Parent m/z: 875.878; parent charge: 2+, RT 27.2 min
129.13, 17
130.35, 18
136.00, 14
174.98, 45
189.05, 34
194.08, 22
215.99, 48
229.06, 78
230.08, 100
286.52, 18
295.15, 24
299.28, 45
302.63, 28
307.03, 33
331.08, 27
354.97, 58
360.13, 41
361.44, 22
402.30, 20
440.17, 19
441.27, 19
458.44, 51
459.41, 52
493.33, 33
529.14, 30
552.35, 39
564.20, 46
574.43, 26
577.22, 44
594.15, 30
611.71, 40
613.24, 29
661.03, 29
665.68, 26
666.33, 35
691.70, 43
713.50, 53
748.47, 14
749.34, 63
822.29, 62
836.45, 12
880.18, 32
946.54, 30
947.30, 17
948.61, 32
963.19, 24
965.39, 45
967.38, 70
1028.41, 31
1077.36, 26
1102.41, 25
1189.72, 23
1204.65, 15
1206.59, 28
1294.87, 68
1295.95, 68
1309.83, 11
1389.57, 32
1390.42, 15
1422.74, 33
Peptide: [Acetyl]-ADTQSNEQSSSDVANR
Chance of being right: 99%
Runners-up: -
PTMs: acetylation on the N-terminus | Elemental formula: C66H107N23O33 | Calculated monoisotopic mass: 1749.7402 Da | Share of listed intensity explained: 17% | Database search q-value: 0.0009 | Organism: Danio rerio | Neutral mass: 1749.741 Da
Fragment matches: 174.98 y1; 229.06 b2; 360.13 y3; 440.17 b4-H2O; 459.41 y4; 574.43 y5; 661.03 y6; 748.47 y7; 963.19 y9; 1206.59 y11

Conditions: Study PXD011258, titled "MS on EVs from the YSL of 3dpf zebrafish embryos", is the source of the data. Sample origin: Danio rerio. Cleaved with trypsin. The fragmentation method was HCD, and the measurements were made on LTQ Orbitrap. MS2 resolution: low (0.5 m/z tolerance).